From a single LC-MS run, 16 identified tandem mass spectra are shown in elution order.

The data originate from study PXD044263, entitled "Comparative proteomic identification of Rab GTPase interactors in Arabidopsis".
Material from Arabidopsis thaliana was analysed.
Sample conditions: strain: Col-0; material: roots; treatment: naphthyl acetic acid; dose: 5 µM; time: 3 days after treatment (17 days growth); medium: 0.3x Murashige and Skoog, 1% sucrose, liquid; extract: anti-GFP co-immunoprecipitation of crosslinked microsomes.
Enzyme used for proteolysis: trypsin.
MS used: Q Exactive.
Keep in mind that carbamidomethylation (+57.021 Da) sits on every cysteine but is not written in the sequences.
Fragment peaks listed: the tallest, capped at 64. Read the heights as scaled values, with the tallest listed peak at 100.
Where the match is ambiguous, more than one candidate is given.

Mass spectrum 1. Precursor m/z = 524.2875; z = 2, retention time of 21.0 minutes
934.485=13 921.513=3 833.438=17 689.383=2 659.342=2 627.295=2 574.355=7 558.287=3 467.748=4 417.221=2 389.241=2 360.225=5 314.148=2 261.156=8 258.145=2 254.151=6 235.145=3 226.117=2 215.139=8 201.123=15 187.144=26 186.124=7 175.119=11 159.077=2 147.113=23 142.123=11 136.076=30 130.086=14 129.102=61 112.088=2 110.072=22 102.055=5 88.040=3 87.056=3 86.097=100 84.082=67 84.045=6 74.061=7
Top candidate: ITGSDGKLEK
How sure: 99%
Other contenders: none
Ions assigned: 86.10 = immonium L/I; 84.08 = immonium K-NH3; 129.10 = y1-H2O+; 187.14 = a2+; 147.11 = y1+; 833.44 = y8+; 130.09 = y1-NH3+; 934.49 = y9+; 215.14 = b2+; 74.06 = immonium T; 574.36 = y5+; 186.12 = int GK; 84.05 = immonium E-H2O; 254.15 = b3-H2O+; 102.06 = immonium E; 467.75 = y9++; 88.04 = immonium D; 389.24 = y3+; 659.34 = b7+; 417.22 = y8++; 159.08 = int TG; 258.15 = y2-H2O+; 689.38 = y6+

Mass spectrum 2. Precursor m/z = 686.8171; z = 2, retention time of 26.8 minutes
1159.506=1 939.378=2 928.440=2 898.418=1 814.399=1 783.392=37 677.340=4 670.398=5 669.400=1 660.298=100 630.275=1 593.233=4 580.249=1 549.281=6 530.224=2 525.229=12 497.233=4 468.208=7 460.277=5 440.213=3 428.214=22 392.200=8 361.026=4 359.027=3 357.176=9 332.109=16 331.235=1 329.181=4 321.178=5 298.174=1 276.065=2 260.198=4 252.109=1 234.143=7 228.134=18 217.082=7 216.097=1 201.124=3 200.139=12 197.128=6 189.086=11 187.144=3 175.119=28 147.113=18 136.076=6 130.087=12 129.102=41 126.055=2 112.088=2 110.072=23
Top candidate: SEDLNHDQLSSK
How sure: 90%
Other contenders: none
Ions assigned: 129.10 = y1-H2O+; 110.07 = immonium H; 147.11 = y1+; 332.11 = b3+; 130.09 = y1-NH3+; 189.09 = a2+; 357.18 = int DQL; 217.08 = b2+; 234.14 = y2+; 321.18 = y3+; 677.34 = y6+; 329.18 = int QLS; 939.38 = b8+; 928.44 = y8+; 814.40 = y7+

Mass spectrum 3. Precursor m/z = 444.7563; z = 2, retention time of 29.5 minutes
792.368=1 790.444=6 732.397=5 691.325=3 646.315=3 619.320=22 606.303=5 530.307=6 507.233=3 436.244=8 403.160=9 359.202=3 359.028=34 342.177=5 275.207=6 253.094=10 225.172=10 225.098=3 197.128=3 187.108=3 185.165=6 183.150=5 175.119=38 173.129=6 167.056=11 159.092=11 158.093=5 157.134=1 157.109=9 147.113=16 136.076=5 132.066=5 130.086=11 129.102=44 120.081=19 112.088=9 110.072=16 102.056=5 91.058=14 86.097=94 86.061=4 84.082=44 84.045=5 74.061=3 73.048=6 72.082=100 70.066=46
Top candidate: RLPYPSR
How sure: 95%
Other contenders: none
Ions assigned: 86.10 = immonium L/I; 70.07 = immonium P; 175.12 = y1+; 619.32 = y5+; 112.09 = immonium R-NH3; 157.11 = y1-H2O+; 436.24 = p-NH3++; 530.31 = b4+; 732.40 = y6+; 158.09 = y1-NH3+; 342.18 = y3-NH3+; 136.08 = immonium Y; 359.20 = y3+

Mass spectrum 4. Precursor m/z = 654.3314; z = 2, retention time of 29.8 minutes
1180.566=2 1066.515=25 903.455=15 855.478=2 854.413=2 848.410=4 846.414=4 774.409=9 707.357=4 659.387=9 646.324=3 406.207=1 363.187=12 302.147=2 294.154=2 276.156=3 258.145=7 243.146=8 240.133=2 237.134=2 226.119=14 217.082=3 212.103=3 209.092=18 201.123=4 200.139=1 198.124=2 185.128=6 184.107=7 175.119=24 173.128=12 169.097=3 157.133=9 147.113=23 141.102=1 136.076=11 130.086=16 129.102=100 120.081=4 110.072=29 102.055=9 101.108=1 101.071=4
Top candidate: KGGPNFGSTVSEK
How sure: 99%
Other contenders: none
Ions assigned: 129.10 = y1-H2O+; 147.11 = y1+; 130.09 = y1-NH3+; 226.12 = b3-NH3+; 363.19 = y3+; 102.06 = immonium E; 243.15 = b3+; 258.15 = y2-H2O+; 707.36 = y7+; 120.08 = immonium F; 846.41 = b9+; 169.10 = b2-NH3+; 276.16 = y2+; 212.10 = int GGP; 854.41 = y8+; 101.11 = a1+
Another precursor seems to contribute: NKYEDEINKR (2+), giving 175.12 = y1+; 406.21 = b3+; 659.39 = y5+; 774.41 = y6+; 903.46 = y7+; 1066.52 = y8+

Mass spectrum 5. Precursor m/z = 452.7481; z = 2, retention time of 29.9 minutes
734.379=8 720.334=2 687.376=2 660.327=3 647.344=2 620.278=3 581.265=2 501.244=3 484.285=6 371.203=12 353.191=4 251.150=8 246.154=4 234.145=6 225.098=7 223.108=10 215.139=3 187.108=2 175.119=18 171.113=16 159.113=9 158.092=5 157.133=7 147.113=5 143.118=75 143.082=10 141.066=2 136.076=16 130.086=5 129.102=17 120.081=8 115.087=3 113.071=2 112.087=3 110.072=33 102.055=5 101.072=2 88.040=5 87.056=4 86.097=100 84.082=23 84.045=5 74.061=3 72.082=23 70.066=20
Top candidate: GLSYLHSK
How sure: 99%
Other contenders: none
Ions assigned: 86.10 = immonium L/I; 143.12 = a2+; 110.07 = immonium H; 84.08 = immonium K-NH3; 129.10 = y1-H2O+; 136.08 = immonium Y; 171.11 = b2+; 371.20 = y3+; 734.38 = y6+; 251.15 = int LH; 225.10 = int HS; 234.15 = y2+; 484.29 = y4+; 147.11 = y1+; 130.09 = y1-NH3+; 353.19 = y3-H2O+; 501.24 = int SYLH; 647.34 = y5+

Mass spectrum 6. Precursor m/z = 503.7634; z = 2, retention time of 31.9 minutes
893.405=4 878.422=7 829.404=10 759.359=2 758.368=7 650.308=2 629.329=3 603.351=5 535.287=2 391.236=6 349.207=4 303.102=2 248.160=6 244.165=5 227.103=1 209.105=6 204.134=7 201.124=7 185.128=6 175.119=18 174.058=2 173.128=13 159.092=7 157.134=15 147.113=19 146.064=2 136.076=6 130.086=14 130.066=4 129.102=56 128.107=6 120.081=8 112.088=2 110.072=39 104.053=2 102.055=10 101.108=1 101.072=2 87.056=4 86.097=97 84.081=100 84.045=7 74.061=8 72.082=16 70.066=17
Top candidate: KDIDWTTK
How sure: 99%
Other contenders: none
Ions assigned: 84.08 = immonium K-NH3; 86.10 = immonium L/I; 129.10 = y1-H2O+; 147.11 = y1+; 130.09 = y1-NH3+; 74.06 = immonium T; 878.42 = y7+; 159.09 = immonium W; 248.16 = y2+; 349.21 = y3+; 535.29 = y4+; 650.31 = y5+; 759.36 = b6+; 101.11 = a1+; 227.10 = b2-NH3+

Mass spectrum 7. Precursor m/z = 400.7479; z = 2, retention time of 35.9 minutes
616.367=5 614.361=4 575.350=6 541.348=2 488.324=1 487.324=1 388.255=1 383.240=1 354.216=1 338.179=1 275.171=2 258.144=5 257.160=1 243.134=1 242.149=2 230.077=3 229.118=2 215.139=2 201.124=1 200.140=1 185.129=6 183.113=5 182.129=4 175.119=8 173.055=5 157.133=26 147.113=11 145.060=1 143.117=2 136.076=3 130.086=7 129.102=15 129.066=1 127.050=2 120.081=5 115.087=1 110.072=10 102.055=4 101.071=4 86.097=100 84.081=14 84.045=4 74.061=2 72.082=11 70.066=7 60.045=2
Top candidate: ALEVLQK
How sure: 99%
Other contenders: none
Ions assigned: 86.10 = immonium L/I; 157.13 = a2+; 129.10 = y1-H2O+; 84.08 = immonium K-NH3; 72.08 = immonium V; 147.11 = y1+; 130.09 = y1-NH3+; 185.13 = b2+; 258.14 = y2-NH3+; 616.37 = y5+; 101.07 = immonium Q; 84.05 = immonium E-H2O; 102.06 = immonium E; 229.12 = int EV; 275.17 = y2+; 242.15 = int LQ; 215.14 = int LE-CO; 388.26 = y3+; 257.16 = y2-H2O+; 201.12 = int EV-CO; 487.32 = y4+; 243.13 = int LE

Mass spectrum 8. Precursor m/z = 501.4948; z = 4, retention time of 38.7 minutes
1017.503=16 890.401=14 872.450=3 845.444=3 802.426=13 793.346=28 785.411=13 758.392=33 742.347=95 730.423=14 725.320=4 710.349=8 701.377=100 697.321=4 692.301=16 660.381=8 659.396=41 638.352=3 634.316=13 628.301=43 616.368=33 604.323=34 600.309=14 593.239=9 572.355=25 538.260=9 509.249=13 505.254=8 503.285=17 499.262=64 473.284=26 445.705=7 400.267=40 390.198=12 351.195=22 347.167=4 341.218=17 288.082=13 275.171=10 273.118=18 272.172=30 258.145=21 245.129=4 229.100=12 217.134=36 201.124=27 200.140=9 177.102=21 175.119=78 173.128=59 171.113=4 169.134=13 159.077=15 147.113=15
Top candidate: LRGGDENPFGDDASATPKR
How sure: 99%
Other contenders: none
Ions assigned: 742.35 = b7+; 175.12 = y1+; 499.26 = b5+; 628.30 = b6+; 659.40 = y6+; 400.27 = y3+; 793.35 = b16-H2O++; 572.36 = y5+; 1017.50 = y10+; 730.42 = y7+; 600.31 = a6+; 288.08 = int GDD; 509.25 = y10++; 725.32 = b7-NH3+; 845.44 = y8+

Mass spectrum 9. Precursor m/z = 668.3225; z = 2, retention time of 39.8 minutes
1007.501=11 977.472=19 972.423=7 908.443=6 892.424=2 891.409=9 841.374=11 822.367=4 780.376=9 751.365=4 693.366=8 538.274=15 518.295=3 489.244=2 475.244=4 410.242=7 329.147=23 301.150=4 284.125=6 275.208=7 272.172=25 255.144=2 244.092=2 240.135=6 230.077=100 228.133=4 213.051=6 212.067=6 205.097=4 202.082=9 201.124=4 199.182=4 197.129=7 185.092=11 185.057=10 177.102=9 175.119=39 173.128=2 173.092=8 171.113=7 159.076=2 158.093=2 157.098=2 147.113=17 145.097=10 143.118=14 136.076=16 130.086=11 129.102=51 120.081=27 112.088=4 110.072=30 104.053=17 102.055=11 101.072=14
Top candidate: DNVVQMMNEKK
How sure: 99%
Other contenders: none
Ions assigned: 230.08 = b2+; 129.10 = y1-H2O+; 329.15 = b3+; 147.11 = y1+; 104.05 = immonium M; 101.07 = immonium Q; 130.09 = y1-NH3+; 102.06 = immonium E; 1007.50 = y8+; 202.08 = a2+; 891.41 = y7-NH3+; 780.38 = y6+; 275.21 = y2+; 908.44 = y7+; 212.07 = b2-H2O+; 213.05 = b2-NH3+; 301.15 = a3+; 518.30 = y4+

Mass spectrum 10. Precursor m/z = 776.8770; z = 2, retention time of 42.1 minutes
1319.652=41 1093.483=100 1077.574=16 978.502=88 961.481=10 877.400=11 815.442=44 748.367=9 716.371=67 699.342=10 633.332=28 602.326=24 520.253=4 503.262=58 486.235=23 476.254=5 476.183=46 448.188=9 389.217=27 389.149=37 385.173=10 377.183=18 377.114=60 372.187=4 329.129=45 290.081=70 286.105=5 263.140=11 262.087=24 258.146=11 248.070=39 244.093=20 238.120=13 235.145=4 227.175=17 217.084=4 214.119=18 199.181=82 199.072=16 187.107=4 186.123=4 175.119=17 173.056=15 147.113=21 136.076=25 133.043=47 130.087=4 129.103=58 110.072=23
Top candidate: VSCEVYVNVNNQK
How sure: 99%
Other contenders: none
Ions assigned: 978.50 = y8+; 716.37 = y6+; 377.11 = int SCE; 129.10 = y1-H2O+; 503.26 = y4+; 133.04 = immonium C(cam); 476.18 = b4+; 329.13 = b3-H2O+; 815.44 = y7+; 389.15 = int CEV; 389.22 = y3+; 136.08 = immonium Y; 602.33 = y5+; 486.24 = y4-NH3+; 147.11 = y1+; 377.18 = int YVN; 1077.57 = y9+; 258.15 = y2-NH3+; 961.48 = y8-NH3+; 699.34 = y6-NH3+; 448.19 = a4+; 476.25 = int VYVN; 187.11 = b2+; 372.19 = y3-NH3+; 130.09 = y1-NH3+

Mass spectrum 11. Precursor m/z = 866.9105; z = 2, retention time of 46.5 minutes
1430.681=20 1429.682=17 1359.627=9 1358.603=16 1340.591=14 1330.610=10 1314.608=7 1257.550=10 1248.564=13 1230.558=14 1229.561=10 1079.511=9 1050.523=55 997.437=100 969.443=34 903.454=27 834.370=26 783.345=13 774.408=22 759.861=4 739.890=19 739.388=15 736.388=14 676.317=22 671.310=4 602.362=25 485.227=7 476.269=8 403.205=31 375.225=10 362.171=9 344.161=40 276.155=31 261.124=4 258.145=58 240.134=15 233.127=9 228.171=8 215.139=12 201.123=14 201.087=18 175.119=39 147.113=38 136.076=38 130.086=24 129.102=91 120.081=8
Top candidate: VDNGREYYPYTVEK
How sure: 99%
Other contenders: none
Ions assigned: 997.44 = b8+; 129.10 = y1-H2O+; 258.15 = y2-H2O+; 344.16 = int PYT-H2O; 136.08 = immonium Y; 147.11 = y1+; 969.44 = a8+; 276.16 = y2+; 834.37 = b7+; 130.09 = y1-NH3+; 1358.60 = b11+; 736.39 = y6+; 1230.56 = a10+ isotope; 1340.59 = b11-H2O+; 1257.55 = b10+; 1330.61 = a11+; 1229.56 = a10+; 375.23 = y3+; 362.17 = int PYT; 476.27 = y4+; 671.31 = b6+; 759.86 = y12++

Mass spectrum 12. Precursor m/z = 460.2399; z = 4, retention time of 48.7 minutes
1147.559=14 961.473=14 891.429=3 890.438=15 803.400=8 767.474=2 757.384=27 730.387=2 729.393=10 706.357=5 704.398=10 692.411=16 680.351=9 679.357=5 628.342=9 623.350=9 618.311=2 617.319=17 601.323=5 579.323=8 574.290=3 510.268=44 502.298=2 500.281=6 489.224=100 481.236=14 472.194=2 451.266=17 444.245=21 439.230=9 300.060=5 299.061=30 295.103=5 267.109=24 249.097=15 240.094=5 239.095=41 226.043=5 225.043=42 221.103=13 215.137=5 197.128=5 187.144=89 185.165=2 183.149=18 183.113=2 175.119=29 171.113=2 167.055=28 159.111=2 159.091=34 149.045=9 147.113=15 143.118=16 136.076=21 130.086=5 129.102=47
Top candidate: TIEHPISVASWKPCGR
How sure: 99%
Other contenders: none
Ions assigned: 489.22 = y4+; 187.14 = a2+; 159.09 = immonium W; 175.12 = y1+; 617.32 = y5+; 890.44 = y7+; 961.47 = y8+; 1147.56 = y10+; 481.24 = b4+; 803.40 = y6+; 215.14 = b2+; 679.36 = y12++; 197.13 = b2-H2O+; 574.29 = y10++; 472.19 = y4-NH3+

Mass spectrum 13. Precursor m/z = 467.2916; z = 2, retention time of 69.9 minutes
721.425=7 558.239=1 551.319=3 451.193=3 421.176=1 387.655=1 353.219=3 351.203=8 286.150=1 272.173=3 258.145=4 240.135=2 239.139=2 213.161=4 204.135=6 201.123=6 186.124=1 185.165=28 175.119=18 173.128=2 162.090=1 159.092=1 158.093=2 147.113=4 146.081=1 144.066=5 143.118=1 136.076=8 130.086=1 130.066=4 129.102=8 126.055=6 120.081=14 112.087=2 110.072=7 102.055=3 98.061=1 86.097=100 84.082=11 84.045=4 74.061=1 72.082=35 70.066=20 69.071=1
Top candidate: LVGISLFGK
How sure: 99%
Other contenders: none
Ions assigned: 86.10 = immonium L/I; 72.08 = immonium V; 185.17 = a2+; 120.08 = immonium F; 84.08 = immonium K-NH3; 129.10 = y1-H2O+; 351.20 = y3+; 721.43 = y7+; 201.12 = int IS; 204.14 = y2+; 213.16 = b2+; 258.15 = int GIS; 147.11 = y1+; 551.32 = y5+; 173.13 = int IS-CO; 240.14 = int GIS-H2O; 130.09 = y1-NH3+; 186.12 = y2-H2O+

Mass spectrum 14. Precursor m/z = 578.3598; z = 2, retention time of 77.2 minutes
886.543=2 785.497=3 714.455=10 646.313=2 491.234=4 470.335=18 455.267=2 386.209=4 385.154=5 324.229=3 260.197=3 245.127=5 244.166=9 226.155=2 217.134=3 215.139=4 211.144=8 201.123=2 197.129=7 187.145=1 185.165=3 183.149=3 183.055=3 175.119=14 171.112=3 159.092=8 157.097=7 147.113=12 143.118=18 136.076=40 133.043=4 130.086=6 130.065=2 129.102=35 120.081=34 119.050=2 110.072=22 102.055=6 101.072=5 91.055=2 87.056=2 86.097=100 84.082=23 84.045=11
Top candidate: GVLTAPFPLIK
How sure: 99%
Other contenders: none
Ions assigned: 86.10 = immonium L/I; 129.10 = a2+; 120.08 = immonium F; 84.08 = immonium K-NH3; 470.34 = y4+; 147.11 = y1+; 714.46 = y6+; 211.14 = int PL; 197.13 = int LT-H2O; 157.10 = b2+; 130.09 = y1-NH3+; 245.13 = int PF; 215.14 = int LT; 260.20 = y2+; 183.15 = int PL-CO; 217.13 = int PF-CO; 324.23 = int PLI; 785.50 = y7+; 455.27 = int PFPL; 886.54 = y8+; 187.15 = int LT-CO

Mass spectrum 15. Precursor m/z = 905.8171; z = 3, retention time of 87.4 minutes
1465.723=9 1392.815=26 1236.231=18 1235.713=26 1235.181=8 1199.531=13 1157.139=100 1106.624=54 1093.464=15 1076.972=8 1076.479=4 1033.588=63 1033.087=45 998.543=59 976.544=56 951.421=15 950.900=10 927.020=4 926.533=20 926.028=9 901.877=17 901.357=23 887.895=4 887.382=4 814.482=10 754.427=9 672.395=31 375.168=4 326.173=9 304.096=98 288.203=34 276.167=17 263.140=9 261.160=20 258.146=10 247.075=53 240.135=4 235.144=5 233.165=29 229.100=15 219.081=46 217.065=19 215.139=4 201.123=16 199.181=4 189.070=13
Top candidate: DMGVTFITSSQRPALIPFHSLELR
How sure: 90%
Other contenders: none
Ions assigned: 1157.14 = y20++; 304.10 = b3+; 1033.59 = y18++ isotope; 998.54 = y8+; 976.54 = y17++; 1106.62 = y19++; 247.08 = b2+; 219.08 = a2+; 1033.09 = y18++; 288.20 = y2+; 233.17 = int FI-CO; 1392.82 = y12+; 261.16 = int FI; 201.12 = int VT; 189.07 = int MG; 258.15 = int GVT; 926.03 = y16++; 754.43 = y6+; 1235.18 = y22++; 215.14 = int IT; 240.14 = int GVT-H2O

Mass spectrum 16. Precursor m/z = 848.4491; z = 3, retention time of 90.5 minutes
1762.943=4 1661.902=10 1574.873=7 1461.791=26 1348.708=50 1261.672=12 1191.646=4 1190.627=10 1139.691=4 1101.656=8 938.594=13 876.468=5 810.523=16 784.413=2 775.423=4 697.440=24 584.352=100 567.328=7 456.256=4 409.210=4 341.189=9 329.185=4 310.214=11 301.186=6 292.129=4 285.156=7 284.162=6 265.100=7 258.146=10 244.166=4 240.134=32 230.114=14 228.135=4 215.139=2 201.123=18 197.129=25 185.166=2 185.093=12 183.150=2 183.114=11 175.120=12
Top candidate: VTGAFGFTTSLISCYQLLPSRPK
How sure: 99%
Other contenders: none
Ions assigned: 584.35 = y5+; 1348.71 = y11+; 240.13 = b3-H2O+; 1461.79 = y12+; 697.44 = y6+; 201.12 = b2+; 810.52 = y7+; 230.11 = int TGA; 938.59 = y8+; 1261.67 = y10+; 185.09 = int PS; 183.11 = b2-H2O+; 1661.90 = y14+; 258.15 = b3+; 1101.66 = y9+; 1574.87 = y13+; 567.33 = y5-NH3+; 284.16 = y5-NH3++; 301.19 = a4+; 329.19 = b4+; 244.17 = y2+; 1762.94 = y15+; 292.13 = int YQ